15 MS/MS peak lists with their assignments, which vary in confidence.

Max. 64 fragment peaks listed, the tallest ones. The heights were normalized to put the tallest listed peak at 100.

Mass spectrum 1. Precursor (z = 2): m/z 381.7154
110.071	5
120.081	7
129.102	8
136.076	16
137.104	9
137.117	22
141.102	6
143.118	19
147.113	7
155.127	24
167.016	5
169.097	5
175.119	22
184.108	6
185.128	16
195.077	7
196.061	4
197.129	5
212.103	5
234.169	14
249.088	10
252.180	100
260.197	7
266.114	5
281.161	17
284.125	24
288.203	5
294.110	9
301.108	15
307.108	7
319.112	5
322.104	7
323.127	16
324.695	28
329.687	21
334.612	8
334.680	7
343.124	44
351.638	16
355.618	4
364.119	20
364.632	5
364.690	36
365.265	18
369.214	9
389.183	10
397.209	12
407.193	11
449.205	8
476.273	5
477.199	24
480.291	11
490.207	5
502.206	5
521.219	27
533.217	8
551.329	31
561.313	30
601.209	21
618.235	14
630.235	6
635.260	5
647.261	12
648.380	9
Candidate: NPADLPK(+8)
P(correct): 99%
Source protein: Elongation factor 2 (EEF2, P13639); Position in protein: 513-519; Organism: Homo sapiens; Residues the ladder does not order: none
Labelled peaks: 252.180 is y2, 551.329 is y5, 324.695 is y6 2+, 284.125 is int(PAD), 155.127 is y1, 137.117 is y1-H2O, 365.265 is y3, 234.169 is y2-H2O, 397.209 is int(PADL), 480.291 is y4, 648.380 is y6, 195.077 is b2-NH3, 184.108 is a2, 266.114 is b3-NH3, 212.103 is b2

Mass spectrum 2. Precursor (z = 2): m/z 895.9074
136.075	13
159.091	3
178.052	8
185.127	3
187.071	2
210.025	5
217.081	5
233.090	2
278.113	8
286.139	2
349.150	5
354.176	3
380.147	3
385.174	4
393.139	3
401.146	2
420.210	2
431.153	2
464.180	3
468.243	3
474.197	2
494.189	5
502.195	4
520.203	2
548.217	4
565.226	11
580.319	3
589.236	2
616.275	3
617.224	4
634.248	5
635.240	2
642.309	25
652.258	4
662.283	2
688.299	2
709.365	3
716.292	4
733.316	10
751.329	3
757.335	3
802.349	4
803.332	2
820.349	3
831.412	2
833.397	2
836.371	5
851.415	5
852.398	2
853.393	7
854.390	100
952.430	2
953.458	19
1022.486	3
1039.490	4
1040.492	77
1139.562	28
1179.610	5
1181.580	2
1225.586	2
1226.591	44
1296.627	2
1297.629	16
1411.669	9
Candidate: TDYNASVSVPDSSGPER(+10)
P(correct): 99%
Source protein: Heterogeneous nuclear ribonucleoprotein K (HNRNPK, P61978); Position in protein: 70-86; Organism: Homo sapiens; Residues the ladder does not order: T1-D2, G14-E16
Labelled peaks: 854.390 is y8, 1040.492 is y10, 1226.591 is y12, 1139.562 is y11, 642.309 is y6, 953.458 is y9, 1297.629 is y13, 136.075 is imm Y, 565.226 is b5, 733.316 is b7-H2O, 1411.669 is y14, 278.113 is int(YN), 836.371 is y8-H2O, 494.189 is b4, 634.248 is b6-H2O, 349.150 is int(YNA), 217.081 is b2, 652.258 is b6, 1022.486 is y10-H2O, 468.243 is y4, 757.335 is y7, 393.139 is int(DYN), 464.180 is int(DYNA), 185.127 is y1, 820.349 is b8-H2O, 751.329 is b7, 380.147 is b3

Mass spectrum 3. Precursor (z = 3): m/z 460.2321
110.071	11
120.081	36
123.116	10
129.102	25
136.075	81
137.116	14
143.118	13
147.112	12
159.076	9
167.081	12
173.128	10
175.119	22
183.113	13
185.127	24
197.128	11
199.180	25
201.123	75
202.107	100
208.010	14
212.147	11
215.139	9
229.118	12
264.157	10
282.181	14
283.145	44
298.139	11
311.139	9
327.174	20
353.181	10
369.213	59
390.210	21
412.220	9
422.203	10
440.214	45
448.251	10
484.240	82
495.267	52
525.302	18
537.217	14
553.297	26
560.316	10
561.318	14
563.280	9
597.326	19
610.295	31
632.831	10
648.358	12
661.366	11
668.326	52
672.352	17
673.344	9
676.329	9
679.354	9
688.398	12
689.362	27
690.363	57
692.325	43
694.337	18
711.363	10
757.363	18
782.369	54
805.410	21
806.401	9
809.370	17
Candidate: R(+10)GESLDNLDSPR(+10)
P(correct): 99%
Source protein: LIM domain only protein 7 (LMO7, Q8WWI1); Position in protein: 1507-1518; Organism: Homo sapiens; Residues the ladder does not order: R1-E3
Labelled peaks: 484.240 is y4, 369.213 is y3, 782.369 is b7, 668.326 is b6, 440.214 is b4, 553.297 is b5, 185.127 is y1, 597.326 is y5, 694.337 is y6-NH3, 525.302 is a5, 809.370 is y7-NH3, 282.181 is y2, 422.203 is b4-H2O, 711.363 is y6, 353.181 is b3, 412.220 is a4

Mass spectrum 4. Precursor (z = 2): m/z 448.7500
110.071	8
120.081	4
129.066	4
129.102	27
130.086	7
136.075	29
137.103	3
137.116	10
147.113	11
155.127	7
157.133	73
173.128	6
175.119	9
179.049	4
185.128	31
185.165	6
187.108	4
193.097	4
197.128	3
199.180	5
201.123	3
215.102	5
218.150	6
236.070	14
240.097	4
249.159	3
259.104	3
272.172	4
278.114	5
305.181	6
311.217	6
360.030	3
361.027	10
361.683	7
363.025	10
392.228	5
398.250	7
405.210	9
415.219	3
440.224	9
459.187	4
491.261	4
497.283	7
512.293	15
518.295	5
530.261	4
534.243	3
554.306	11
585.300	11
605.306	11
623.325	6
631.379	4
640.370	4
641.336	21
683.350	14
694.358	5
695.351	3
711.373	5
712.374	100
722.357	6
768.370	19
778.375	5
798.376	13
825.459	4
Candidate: ALAENSGVK(+8)
P(correct): 99%
Source protein: T-complex protein 1 subunit theta (CCT8, P50990); Position in protein: 451-459; Organism: Homo sapiens; Residues the ladder does not order: G7-V8
Labelled peaks: 712.374 is y7, 157.133 is a2, 185.128 is b2, 641.336 is y6, 512.293 is y5, 137.116 is y1-H2O, 155.127 is y1, 398.250 is y4, 311.217 is y3, 623.325 is y6-H2O, 694.358 is y7-H2O, 825.459 is y8, 695.351 is y7-NH3, 259.104 is int(NSG)

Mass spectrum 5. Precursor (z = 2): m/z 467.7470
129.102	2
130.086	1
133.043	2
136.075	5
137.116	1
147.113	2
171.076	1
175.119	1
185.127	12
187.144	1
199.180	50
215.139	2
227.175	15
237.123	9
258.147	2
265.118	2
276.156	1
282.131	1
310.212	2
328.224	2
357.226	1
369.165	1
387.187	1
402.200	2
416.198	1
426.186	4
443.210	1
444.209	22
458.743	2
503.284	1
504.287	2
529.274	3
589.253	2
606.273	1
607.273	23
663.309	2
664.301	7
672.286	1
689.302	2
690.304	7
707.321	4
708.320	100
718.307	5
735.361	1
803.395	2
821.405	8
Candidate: LITYGSDR(+10)
P(correct): 99%
Source protein: Propionyl-CoA carboxylase alpha chain, mitochondrial (PCCA, P05165); Position in protein: 452-459; Organism: Homo sapiens; Residues the ladder does not order: S6-D7
Labelled peaks: 708.320 is y6, 199.180 is a2, 607.273 is y5, 444.209 is y4, 227.175 is b2, 185.127 is y1, 237.123 is int(TY-CO), 821.405 is y7, 690.304 is y6-H2O, 136.075 is imm Y, 328.224 is b3, 402.200 is y7-H2O 2+, 803.395 is y7-H2O, 458.743 is prec-H2O 2+, 215.139 is int(IT), 265.118 is int(TY), 310.212 is b3-H2O, 387.187 is y3, 187.144 is int(IT-CO)

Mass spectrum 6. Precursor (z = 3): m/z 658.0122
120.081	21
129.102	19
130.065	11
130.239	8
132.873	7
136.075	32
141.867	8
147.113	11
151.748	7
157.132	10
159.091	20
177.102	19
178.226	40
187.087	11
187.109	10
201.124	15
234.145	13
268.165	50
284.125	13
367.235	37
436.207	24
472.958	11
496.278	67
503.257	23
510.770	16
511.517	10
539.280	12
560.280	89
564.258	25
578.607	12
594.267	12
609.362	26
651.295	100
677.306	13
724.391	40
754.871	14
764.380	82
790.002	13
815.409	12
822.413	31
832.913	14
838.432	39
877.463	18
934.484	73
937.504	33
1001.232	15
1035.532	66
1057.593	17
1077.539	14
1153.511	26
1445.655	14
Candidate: (+26)-LQVELDNVTGLLSQSDSK
P(correct): 90%
Source protein: Myosin-9 (MYH9, P35579); Position in protein: 1278-1295; Organism: Homo sapiens; Residues the ladder does not order: L1-Q2, S15-D16
Labelled peaks: 651.295 is y6, 764.380 is y7, 934.484 is y9, 496.278 is b4, 1035.532 is y10, 268.165 is b2, 724.391 is b6, 838.432 is b7, 367.235 is b3, 937.504 is b8, 609.362 is b5, 564.258 is y5, 436.207 is y4, 129.102 is y1-H2O, 877.463 is y8, 201.124 is int(VT), 234.145 is y2, 147.113 is y1

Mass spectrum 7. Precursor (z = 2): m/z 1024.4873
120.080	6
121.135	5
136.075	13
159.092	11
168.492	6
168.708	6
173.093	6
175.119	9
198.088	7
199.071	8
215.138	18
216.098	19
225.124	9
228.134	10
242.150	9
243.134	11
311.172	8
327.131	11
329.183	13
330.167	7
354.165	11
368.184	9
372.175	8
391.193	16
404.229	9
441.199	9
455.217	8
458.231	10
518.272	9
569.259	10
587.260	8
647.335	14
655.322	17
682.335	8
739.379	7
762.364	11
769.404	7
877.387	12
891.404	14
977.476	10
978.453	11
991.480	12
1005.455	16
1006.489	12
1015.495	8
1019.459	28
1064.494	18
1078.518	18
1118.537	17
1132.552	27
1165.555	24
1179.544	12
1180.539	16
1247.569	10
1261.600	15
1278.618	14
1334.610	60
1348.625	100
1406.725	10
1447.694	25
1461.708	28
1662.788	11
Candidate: ELESQISELQEDLE(me)SER
P(correct): 85%
Source protein: Myosin-9 (MYH9, P35579); Position in protein: 1108-1124; Organism: Homo sapiens; Residues the ladder does not order: E1-L2, S4-Q5, L13-E14, S15-E16
Labelled peaks: 1348.625 is y11, 1461.708 is y12, 1019.459 is y8, 1132.552 is y9, 216.098 is int(SQ), 215.138 is a2, 391.193 is y3, 1261.600 is y10, 647.335 is y5, 891.404 is y7, 329.183 is int(SQI), 762.364 is y6, 243.134 is b2, 354.165 is b3-H2O, 569.259 is b5-H2O, 225.124 is b2-H2O, 175.119 is y1, 242.150 is int(QI), 441.199 is b4-H2O, 682.335 is b6-H2O, 311.172 is int(SQI-H2O), 372.175 is b3, 198.088 is int(SQ-H2O), 330.167 is int(LES)

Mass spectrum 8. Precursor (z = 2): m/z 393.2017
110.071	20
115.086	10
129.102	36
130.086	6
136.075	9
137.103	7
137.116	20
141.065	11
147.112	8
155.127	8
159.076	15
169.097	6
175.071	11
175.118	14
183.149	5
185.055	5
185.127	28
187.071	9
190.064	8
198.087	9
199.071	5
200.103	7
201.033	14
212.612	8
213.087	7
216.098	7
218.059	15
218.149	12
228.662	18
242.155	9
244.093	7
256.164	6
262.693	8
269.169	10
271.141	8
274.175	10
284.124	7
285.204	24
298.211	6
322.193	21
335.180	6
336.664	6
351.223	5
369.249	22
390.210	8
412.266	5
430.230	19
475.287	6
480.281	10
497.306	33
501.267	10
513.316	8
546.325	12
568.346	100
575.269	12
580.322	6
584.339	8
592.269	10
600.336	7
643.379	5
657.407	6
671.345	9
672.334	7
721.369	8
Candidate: GC(cam)AQALR(+10)
P(correct): 99%
Source protein: Adenosylhomocysteinase (AHCY, P23526); Position in protein: 227-233; Organism: Homo sapiens; Residues the ladder does not order: G1-C2
Labelled peaks: 568.346 is y5, 497.306 is y4, 185.127 is y1, 369.249 is y3, 218.059 is b2, 480.281 is y4-NH3, 271.141 is int(AQA), 190.064 is a2, 298.211 is y2

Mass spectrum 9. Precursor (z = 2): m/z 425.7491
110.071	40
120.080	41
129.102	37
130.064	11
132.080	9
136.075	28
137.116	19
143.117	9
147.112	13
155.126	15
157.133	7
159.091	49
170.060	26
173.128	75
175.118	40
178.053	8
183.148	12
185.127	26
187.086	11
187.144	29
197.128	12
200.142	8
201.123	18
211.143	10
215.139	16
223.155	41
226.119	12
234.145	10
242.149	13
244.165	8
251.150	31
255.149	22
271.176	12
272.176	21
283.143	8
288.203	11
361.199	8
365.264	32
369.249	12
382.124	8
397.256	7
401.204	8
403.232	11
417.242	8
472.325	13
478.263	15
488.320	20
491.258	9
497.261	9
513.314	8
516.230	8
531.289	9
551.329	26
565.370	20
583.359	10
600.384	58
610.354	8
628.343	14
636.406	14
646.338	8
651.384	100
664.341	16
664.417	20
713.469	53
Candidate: WLGEPIK(+8)
P(correct): 75%
Labelled peaks: 159.091 is imm W, 365.264 is y3, 551.329 is y5, 272.176 is a2, 664.417 is y6, 137.116 is y1-H2O, 155.126 is y1, 417.242 is prec-NH3 2+

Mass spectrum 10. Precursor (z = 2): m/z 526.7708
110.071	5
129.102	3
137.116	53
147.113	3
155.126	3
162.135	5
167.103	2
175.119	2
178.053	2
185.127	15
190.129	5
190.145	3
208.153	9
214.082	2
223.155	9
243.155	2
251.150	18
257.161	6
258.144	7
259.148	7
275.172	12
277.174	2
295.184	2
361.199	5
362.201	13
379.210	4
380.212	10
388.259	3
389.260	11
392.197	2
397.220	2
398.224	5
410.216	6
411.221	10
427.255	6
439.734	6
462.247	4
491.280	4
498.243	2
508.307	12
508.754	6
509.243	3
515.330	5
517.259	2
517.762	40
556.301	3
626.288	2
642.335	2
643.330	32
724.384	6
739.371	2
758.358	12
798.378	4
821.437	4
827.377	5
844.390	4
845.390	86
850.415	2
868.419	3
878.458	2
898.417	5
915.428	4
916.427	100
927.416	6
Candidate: K(+8)ASDSELER(+10)
P(correct): 99%
Source protein: Plectin (PLEC, Q15149); Position in protein: 2037-2045; Organism: Homo sapiens; Residues the ladder does not order: none
Labelled peaks: 916.427 is y8, 845.390 is y7, 517.762 is prec-H2O 2+, 643.330 is y5, 185.127 is y1, 758.358 is y6, 208.153 is b2, 410.216 is b4, 427.255 is y3, 898.417 is y8-H2O, 827.377 is y7-H2O, 556.301 is y4, 868.419 is b8, 190.145 is b2-H2O, 295.184 is b3, 626.288 is b6, 850.415 is b8-H2O, 277.174 is b3-H2O, 739.371 is b7, 392.197 is b4-H2O

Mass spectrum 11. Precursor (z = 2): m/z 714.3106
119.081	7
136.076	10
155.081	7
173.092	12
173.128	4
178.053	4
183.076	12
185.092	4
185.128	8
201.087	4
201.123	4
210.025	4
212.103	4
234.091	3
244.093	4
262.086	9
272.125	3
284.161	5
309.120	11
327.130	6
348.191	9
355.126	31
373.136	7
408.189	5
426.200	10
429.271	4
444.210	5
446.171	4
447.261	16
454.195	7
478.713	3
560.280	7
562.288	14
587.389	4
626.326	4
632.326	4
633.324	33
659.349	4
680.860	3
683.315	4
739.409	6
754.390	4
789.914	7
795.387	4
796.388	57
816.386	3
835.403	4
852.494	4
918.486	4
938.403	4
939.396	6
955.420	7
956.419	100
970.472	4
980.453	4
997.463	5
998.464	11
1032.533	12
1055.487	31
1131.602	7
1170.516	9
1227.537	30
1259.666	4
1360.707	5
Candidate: EAGDVC(cam)YADVYR(+10)
P(correct): 99%
Source protein: Serine/arginine-rich splicing factor 1 (SRSF1, Q07955); Position in protein: 143-154; Organism: Homo sapiens; Residues the ladder does not order: E1-A2
Labelled peaks: 956.419 is y7, 796.388 is y6, 633.324 is y5, 355.126 is b4-H2O, 1055.487 is y8, 1227.537 is y10, 447.261 is y3, 562.288 is y4, 173.092 is a2, 183.076 is b2-H2O, 136.076 is imm Y, 1170.516 is y9, 348.191 is y2, 185.128 is y1, 454.195 is b5-H2O, 373.136 is b4, 939.396 is y7-NH3, 244.093 is int(AGD), 201.087 is b2, 938.403 is y7-H2O, 272.125 is int(GDV), 478.713 is y7 2+

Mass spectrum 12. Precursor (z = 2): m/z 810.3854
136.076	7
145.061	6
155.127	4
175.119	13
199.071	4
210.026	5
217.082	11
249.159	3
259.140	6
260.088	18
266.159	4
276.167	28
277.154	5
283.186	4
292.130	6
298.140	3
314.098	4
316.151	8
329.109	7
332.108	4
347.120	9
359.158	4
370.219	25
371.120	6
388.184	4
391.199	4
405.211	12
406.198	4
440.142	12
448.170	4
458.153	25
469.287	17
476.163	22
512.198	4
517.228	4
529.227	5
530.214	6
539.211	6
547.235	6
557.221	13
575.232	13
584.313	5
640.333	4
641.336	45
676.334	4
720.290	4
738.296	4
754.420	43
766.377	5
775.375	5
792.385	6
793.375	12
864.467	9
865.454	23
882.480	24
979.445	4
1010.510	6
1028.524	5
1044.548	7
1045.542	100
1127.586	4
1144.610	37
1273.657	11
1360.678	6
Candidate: SGDSEVYQLGDVSQK(+8)
P(correct): 99%
Source protein: Single-stranded DNA-binding protein, mitochondrial (SSBP1, Q04837); Position in protein: 67-81; Organism: Homo sapiens; Residues the ladder does not order: S1-G2
Labelled peaks: 1045.542 is y9, 641.336 is y6, 754.420 is y7, 1144.610 is y10, 370.219 is y3, 458.153 is b5-H2O, 882.480 is y8, 865.454 is y8-NH3, 476.163 is b5, 260.088 is b3, 469.287 is y4, 575.232 is b6, 557.221 is b6-H2O, 405.211 is int(YQL), 217.082 is int(SE), 1273.657 is y11, 347.120 is b4, 864.467 is y8-H2O, 316.151 is int(SEV), 329.109 is b4-H2O, 136.076 is imm Y, 292.130 is int(YQ), 145.061 is b2, 547.235 is a6, 1360.678 is y12, 584.313 is y5, 1028.524 is y9-NH3, 199.071 is int(SE-H2O), 359.158 is int(GDVS), 448.170 is a5, 314.098 is int(DSE-H2O), 720.290 is b7-H2O, 391.199 is int(VYQ), 155.127 is y1, 1127.586 is y10-NH3, 738.296 is b7, 266.159 is y2-NH3, 979.445 is b9, 332.108 is int(DSE), 283.186 is y2, 298.140 is int(SEV-H2O)

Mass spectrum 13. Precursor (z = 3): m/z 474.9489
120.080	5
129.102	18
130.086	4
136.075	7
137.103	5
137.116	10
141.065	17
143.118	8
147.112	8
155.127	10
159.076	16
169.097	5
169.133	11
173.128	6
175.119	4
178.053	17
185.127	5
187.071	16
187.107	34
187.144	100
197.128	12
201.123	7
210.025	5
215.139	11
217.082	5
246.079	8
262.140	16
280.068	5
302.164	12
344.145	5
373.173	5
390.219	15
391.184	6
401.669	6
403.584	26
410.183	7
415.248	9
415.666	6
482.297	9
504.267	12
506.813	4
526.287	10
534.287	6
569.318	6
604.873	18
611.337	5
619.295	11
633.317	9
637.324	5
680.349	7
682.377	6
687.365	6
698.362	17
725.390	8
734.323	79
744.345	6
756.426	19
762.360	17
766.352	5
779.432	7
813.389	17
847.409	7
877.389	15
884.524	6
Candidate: DVPVKKPAGPSISK
P(correct): 90%
Source protein: Myosin light chain 6B (MYL6B, P14649); Position in protein: 6-19; Organism: Homo sapiens; Residues the ladder does not order: D1-V2, P3-V4, P7-S13
Labelled peaks: 187.107 is a2, 403.584 is y12 3+, 756.426 is y8, 604.873 is y12 2+, 129.102 is y1-H2O, 147.112 is y1, 884.524 is y9, 130.086 is y1-NH3, 506.813 is y10 2+

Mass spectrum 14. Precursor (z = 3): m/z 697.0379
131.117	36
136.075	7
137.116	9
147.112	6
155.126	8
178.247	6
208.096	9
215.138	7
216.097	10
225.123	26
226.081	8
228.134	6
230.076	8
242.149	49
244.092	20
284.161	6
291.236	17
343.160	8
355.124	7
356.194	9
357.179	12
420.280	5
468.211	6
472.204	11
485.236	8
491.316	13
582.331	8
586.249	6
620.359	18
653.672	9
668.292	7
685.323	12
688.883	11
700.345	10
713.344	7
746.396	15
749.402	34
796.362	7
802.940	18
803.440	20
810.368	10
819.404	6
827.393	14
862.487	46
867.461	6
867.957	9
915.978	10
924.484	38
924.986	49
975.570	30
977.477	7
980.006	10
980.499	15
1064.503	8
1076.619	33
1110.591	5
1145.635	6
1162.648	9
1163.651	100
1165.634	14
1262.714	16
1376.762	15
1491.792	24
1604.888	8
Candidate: LQNELDNVSTLLEEAEK(+8)K(+8)
P(correct): 99%
Source protein: Myosin-10 (MYH10, P35580); Position in protein: 1285-1302; Organism: Homo sapiens; Residues the ladder does not order: L1-Q2
Labelled peaks: 1163.651 is y10, 924.986 is y16 2+ 13C, 242.149 is b2, 862.487 is y7, 924.484 is y16 2+, 749.402 is y6, 1076.619 is y9, 975.570 is y8, 225.123 is b2-NH3, 1491.792 is y13, 803.440 is y14 2+ 13C, 244.092 is int(NE), 620.359 is y5, 802.940 is y14 2+, 291.236 is y2, 1262.714 is y11, 980.499 is y17-NH3 2+ 13C, 1376.762 is y12, 746.396 is y13 2+, 827.393 is b7, 491.316 is y4, 357.179 is int(NEL), 688.883 is y12 2+, 472.204 is int(NELD), 980.006 is y17-NH3 2+, 915.978 is y16-NH3 2+, 216.097 is int(NE-CO), 810.368 is b7-NH3, 137.116 is y1-H2O, 867.957 is y15 2+ 13C, 356.194 is b3, 582.331 is y10 2+, 485.236 is b4, 343.160 is int(LDN), 1604.888 is y14, 226.081 is int(NE-H2O), 230.076 is int(DN), 155.126 is y1, 215.138 is int(TL), 713.344 is b6, 1145.635 is y10-H2O, 867.461 is y15 2+, 468.211 is b4-NH3, 420.280 is y3

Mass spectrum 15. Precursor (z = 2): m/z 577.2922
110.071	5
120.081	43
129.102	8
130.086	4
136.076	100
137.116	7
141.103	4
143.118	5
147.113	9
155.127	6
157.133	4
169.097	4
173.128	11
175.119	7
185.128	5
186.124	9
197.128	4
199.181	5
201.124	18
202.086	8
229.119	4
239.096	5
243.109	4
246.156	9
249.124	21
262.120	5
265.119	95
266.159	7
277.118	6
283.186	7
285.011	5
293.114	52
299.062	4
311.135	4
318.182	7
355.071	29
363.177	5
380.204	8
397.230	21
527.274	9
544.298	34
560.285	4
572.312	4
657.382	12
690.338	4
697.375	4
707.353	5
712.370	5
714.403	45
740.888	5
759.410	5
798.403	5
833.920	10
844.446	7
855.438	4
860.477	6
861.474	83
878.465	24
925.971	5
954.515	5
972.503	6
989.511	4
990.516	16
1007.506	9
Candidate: YEFGIFNQK(+8)
P(correct): 99%
Residues the ladder does not order: none
Labelled peaks: 136.076 is imm Y, 265.119 is a2, 861.474 is y7, 293.114 is b2, 714.403 is y6, 120.081 is imm F, 544.298 is y4, 249.124 is int(EF-CO), 397.230 is y3, 990.516 is y8, 657.382 is y5, 527.274 is y4-NH3, 380.204 is y3-NH3, 318.182 is int(FGI), 844.446 is y7-NH3, 137.116 is y1-H2O, 266.159 is y2-NH3, 283.186 is y2, 972.503 is y8-H2O, 277.118 is int(EF), 155.127 is y1, 262.120 is int(FN), 243.109 is int(NQ), 697.375 is y6-NH3

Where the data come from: Origin (species): Homo sapiens. The enzyme used for digestion was trypsin. Spectra were acquired by HCD fragmentation; the instrument was Orbitrap Fusion Lumos.